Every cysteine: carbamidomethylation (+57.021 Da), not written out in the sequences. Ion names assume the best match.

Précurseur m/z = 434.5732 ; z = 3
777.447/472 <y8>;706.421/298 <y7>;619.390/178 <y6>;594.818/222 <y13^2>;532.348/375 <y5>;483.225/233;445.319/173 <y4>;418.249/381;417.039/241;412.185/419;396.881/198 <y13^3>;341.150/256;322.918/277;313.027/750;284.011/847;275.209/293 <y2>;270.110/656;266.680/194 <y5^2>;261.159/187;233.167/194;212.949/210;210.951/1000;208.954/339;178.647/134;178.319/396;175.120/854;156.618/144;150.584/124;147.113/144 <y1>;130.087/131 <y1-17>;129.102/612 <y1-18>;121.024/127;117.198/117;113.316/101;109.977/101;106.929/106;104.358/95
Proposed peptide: LPGDAAASSSAVKK (prob. 0.99)
Modifications: none
Chemical formula: C55H96N16O20
Theoretical neutral mass: 1300.6987 Da
Precursor error: -0.7 ppm
Intensity explained: 28%
Backbone bonds with an ion: 8 of 13
Source protein: RNA polymerase I-specific transcription initiation factor RRN3 (RRN3, Q9NYV6)
Location: 10-23
Species: Homo sapiens
Residues the ladder does not order: P2-A6, A11-V12

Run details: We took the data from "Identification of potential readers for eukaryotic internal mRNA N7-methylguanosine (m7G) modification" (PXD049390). The sample was prepared from Homo sapiens. Sample details: strain: HepG2; material: cell lysate; extract: biotinylated RNA probe streptavidin pull-down; fraction: gel band 04. The peptides result from digestion with trypsin. Instrument of acquisition: Orbitrap Fusion Lumos.